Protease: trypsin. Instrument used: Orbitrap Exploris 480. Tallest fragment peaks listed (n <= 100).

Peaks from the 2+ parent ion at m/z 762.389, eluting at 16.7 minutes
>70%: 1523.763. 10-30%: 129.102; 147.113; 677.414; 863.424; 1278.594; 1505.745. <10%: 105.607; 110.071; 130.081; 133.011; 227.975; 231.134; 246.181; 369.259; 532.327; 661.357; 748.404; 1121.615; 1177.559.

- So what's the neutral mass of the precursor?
  That works out to 1522.763 Da: (m/z − 1.00728) × 2.

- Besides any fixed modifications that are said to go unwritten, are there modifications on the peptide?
  Yes, the peptide bears deamidation on N6.

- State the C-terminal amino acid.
  K, lysine.

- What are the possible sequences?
  1. RLVYTN[Deamidated]DQGETVK (confidence 98%)

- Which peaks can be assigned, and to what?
  y1 (147.11), y2 (246.18), y6 (661.36), b3 (369.26), b4 (532.33), b6 (748.40), b7 (863.42), b10 (1177.56), b11 (1278.59), y1-H2O (129.10), precursor (1523.76)